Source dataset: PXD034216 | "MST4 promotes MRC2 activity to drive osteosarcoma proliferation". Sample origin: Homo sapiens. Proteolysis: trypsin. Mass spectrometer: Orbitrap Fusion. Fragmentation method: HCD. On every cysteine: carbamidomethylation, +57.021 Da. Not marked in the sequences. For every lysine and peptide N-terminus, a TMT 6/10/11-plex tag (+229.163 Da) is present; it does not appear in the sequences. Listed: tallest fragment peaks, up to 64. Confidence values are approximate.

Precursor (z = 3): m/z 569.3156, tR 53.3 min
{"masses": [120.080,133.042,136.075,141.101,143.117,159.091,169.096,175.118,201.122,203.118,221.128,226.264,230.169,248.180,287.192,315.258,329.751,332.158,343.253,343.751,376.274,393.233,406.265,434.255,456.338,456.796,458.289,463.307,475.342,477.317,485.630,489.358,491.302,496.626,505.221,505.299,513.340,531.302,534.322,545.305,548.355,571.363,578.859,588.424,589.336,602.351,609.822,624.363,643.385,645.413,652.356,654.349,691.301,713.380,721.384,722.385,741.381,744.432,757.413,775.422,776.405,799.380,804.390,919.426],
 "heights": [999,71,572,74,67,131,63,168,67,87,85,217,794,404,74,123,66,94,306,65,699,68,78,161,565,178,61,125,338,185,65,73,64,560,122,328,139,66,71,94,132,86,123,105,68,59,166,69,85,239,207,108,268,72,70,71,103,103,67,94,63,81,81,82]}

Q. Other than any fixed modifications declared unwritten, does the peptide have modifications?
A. No, none to report.

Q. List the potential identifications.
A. CDWIDQAIVK 0.99

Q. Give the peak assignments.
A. 376.274 (y1); 475.342 (y2); 588.424 (y3); 505.221 (b2); 691.301 (b3); 804.390 (b4); 919.426 (b5); 133.042 (immonium C(cam)); 159.091 (immonium W); 230.169 (tag ion)

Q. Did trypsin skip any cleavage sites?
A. None were missed.